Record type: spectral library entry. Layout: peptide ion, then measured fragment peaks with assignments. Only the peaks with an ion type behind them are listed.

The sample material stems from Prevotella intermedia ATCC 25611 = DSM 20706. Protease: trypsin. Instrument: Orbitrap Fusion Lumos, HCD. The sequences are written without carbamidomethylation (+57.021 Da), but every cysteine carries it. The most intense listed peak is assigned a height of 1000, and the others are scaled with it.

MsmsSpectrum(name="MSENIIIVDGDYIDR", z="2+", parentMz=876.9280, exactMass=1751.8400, data=[(104.052, 44, "M immonium"), (136.075, 25, "Y immonium"), (175.118, 231, "y1"), (191.084, 43, "a2"), (199.180, 28, "int. II-CO"), (200.139, 55, "int. NI-CO"), (201.069, 43, "b2-H2O"), (217.081, 33, "int. SE"), (219.079, 93, "b2"), (227.175, 38, "int. II"), (228.134, 63, "int. NI"), (244.092, 95, "int. EN"), (290.145, 45, "y2"), (313.113, 25, "int. SEN-H2O"), (330.111, 101, "b3-H2O"), (331.124, 193, "int. SEN"), (339.165, 27, "int. ENI-H2O"), (341.218, 43, "int. NII"), (348.122, 74, "b3"), (357.177, 107, "int. ENI"), (434.170, 29, "a4"), (444.153, 33, "b4-H2O"), (444.208, 138, "int. SENI"), (445.138, 29, "b4-NH3"), (462.165, 263, "b4"), (470.260, 74, "int. ENII"), (547.254, 155, "a5"), (557.237, 43, "b5-H2O"), (558.223, 114, "b5-NH3"), (566.293, 317, "y4"), (575.249, 255, "b5"), (671.307, 61, "b6-NH3"), (681.319, 42, "y5"), (688.334, 64, "b6"), (738.341, 549, "y6"), (784.395, 23, "b7-NH3"), (801.416, 24, "b7"), (853.368, 342, "y7"), (952.436, 594, "y8"), (1054.515, 25, "b10-H2O"), (1065.520, 919, "y9"), (1178.604, 1000, "y10"), (1291.686, 116, "y11"), (1405.730, 68, "y12")])
Posterior probability: 99%

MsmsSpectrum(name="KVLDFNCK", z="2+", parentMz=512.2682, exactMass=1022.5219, data=[(84.081, 466, "K-NH3 immonium"), (86.096, 47, "L/I immonium"), (101.107, 84, "a1"), (120.081, 23, "F immonium"), (129.102, 1000, "y1-H2O"), (130.086, 44, "y1-NH3"), (133.043, 41, "C(cam) immonium"), (147.113, 82, "y1"), (200.176, 37, "a2"), (210.160, 45, "b2-H2O"), (211.144, 63, "b2-NH3"), (228.171, 67, "b2"), (262.119, 19, "int. FN"), (275.081, 22, "int. NC"), (289.133, 26, "y2-H2O"), (307.144, 197, "y2"), (313.260, 21, "a3"), (323.244, 27, "b3-H2O"), (328.187, 21, "int. VLD"), (341.255, 35, "b3"), (404.160, 63, "y3-NH3"), (421.187, 105, "y3"), (456.282, 31, "b4"), (490.228, 60, "int. LDFN"), (503.756, 98, "p-NH3(2+)"), (551.229, 41, "y4-NH3"), (568.255, 239, "y4"), (666.258, 24, "y5-NH3"), (683.282, 216, "y5"), (779.341, 37, "y6-NH3"), (796.366, 675, "y6"), (878.415, 23, "y7-NH3"), (895.435, 301, "y7")])
Posterior probability: 99%

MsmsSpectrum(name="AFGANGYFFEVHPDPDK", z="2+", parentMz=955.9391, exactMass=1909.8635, data=[(110.071, 101, "H immonium"), (120.081, 265, "F immonium"), (129.102, 100, "y1-H2O"), (136.076, 127, "Y immonium"), (147.113, 142, "y1"), (191.118, 446, "a2"), (213.087, 105, "int. PD"), (219.113, 364, "b2"), (237.135, 80, "int. VH"), (262.139, 98, "y2"), (276.134, 665, "b3"), (300.130, 111, "int. GANG"), (319.176, 105, "a4"), (341.183, 166, "y3-H2O"), (347.171, 114, "b4"), (350.146, 143, "int. HPD"), (359.193, 1000, "y3"), (390.178, 68, "int. FGAN"), (444.187, 164, "b5-NH3"), (474.218, 162, "y4"), (501.211, 136, "b6-NH3"), (518.236, 75, "b6"), (553.261, 114, "y5-H2O"), (571.273, 993, "y5"), (664.274, 69, "b7-NH3"), (690.319, 165, "y6-H2O"), (708.332, 415, "y6"), (807.398, 164, "y7"), (811.335, 74, "b8-NH3"), (936.443, 234, "y8"), (1083.512, 396, "y9"), (1230.578, 455, "y10"), (1393.638, 140, "y11"), (1394.642, 144, "y11 iso1"), (1450.660, 310, "y12"), (1547.677, 88, "y13-NH3"), (1564.699, 294, "y13"), (1692.767, 172, "y15")])
Posterior probability: 99%

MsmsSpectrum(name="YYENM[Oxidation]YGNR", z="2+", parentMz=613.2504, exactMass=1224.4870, data=[(136.075, 1000, "Y immonium"), (175.119, 49, "y1"), (262.086, 10, "int. NM[Oxidation]"), (265.118, 52, "int. YE-CO"), (272.135, 15, "y2-NH3"), (289.162, 24, "y2"), (293.113, 47, "int. YE"), (299.139, 735, "a2"), (327.134, 142, "b2"), (329.157, 11, "y3-NH3"), (346.183, 133, "y3"), (373.118, 32, "int. ENM[Oxidation]-H2O"), (385.667, 11, "y6(2+)"), (391.128, 12, "int. ENM[Oxidation]"), (407.157, 14, "int. YEN"), (456.177, 17, "b3"), (492.220, 23, "y4-NH3"), (499.720, 10, "y8-CH4SO(2+)"), (500.221, 11, "y8-CH4SO(2+) iso1"), (509.247, 152, "y4"), (523.207, 10, "y8-NH3(2+)"), (531.719, 19, "y8(2+)"), (554.193, 12, "int. YENM[Oxidation]"), (592.284, 44, "y5-CH4SO"), (656.282, 55, "y5"), (706.327, 191, "y6-CH4SO"), (753.298, 21, "y6-NH3"), (770.325, 169, "y6"), (835.369, 408, "y7-CH4SO"), (881.356, 35, "y7-H2O"), (882.349, 46, "y7-NH3"), (899.367, 302, "y7"), (998.432, 97, "y8-CH4SO"), (1045.412, 11, "y8-NH3"), (1062.429, 66, "y8"), (1063.433, 70, "y8 iso1")])
Posterior probability: 99%

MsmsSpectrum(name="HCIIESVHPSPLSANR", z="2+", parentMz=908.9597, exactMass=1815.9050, data=[(110.071, 226, "H immonium"), (175.119, 68, "y1"), (246.126, 52, "int. CI-CO"), (270.102, 47, "a2"), (274.122, 70, "int. CI"), (298.097, 557, "b2"), (383.186, 35, "a3"), (387.206, 29, "int. CII"), (393.171, 163, "b3-H2O"), (395.228, 20, "int. PSPL"), (411.181, 284, "b3"), (447.231, 44, "y4"), (496.271, 43, "a4"), (516.248, 24, "int. CIIE"), (524.266, 157, "b4"), (625.316, 22, "a5"), (640.341, 39, "y6-NH3"), (653.309, 154, "b5"), (657.369, 109, "y6"), (722.329, 89, "b6-H2O"), (740.341, 77, "b6"), (744.399, 49, "y7"), (760.418, 26, "y14(2+)"), (811.418, 61, "a7"), (821.399, 173, "b7-H2O"), (824.431, 65, "y8-NH3"), (839.409, 117, "b7"), (841.453, 1000, "y8"), (899.960, 31, "p-H2O(2+)"), (900.458, 53, "p-H2O(2+) iso1"), (948.475, 81, "a8"), (961.486, 31, "y9-NH3"), (976.469, 179, "b8"), (978.512, 473, "y9"), (1077.580, 115, "y10"), (1164.614, 257, "y11"), (1275.644, 42, "y12-H2O"), (1276.646, 45, "y12-H2O iso1"), (1293.657, 228, "y12"), (1294.658, 232, "y12 iso1"), (1389.724, 21, "y13-NH3"), (1406.741, 254, "y13"), (1519.822, 174, "y14"), (1520.828, 195, "y14 iso1"), (1679.864, 43, "y15")])
Posterior probability: 99%

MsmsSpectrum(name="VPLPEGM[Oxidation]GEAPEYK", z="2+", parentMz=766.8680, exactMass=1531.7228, data=[(129.102, 292, "y1-H2O"), (130.086, 85, "y1-NH3"), (136.076, 195, "Y immonium"), (147.113, 248, "y1"), (169.134, 369, "a2"), (183.149, 303, "int. PL-CO"), (197.129, 1000, "b2"), (199.108, 155, "int. PE-CO"), (211.144, 219, "int. PL"), (227.103, 320, "int. PE"), (284.124, 94, "int. PEG"), (292.202, 71, "b3-H2O"), (298.141, 51, "int. EAP"), (310.177, 468, "y2"), (310.213, 200, "b3"), (390.167, 53, "int. PEY"), (431.159, 52, "int. PEGM[Oxidation]"), (536.273, 493, "y4"), (580.269, 221, "y11-CH4SO(2+)"), (607.310, 252, "y5"), (612.268, 553, "y11(2+)"), (612.769, 667, "y11(2+) iso1"), (617.224, 94, "int. PEGM[Oxidation]GE"), (734.874, 72, "p-CH4SO(2+)"), (793.375, 136, "y7"), (933.437, 171, "y9-CH4SO"), (997.441, 210, "y9"), (1062.477, 116, "y10-CH4SO"), (1126.482, 79, "y10"), (1127.478, 82, "y10 iso1"), (1159.530, 585, "y11-CH4SO"), (1223.530, 575, "y11"), (1336.619, 115, "y12"), (1337.615, 119, "y12 iso1")])
Posterior probability: 99%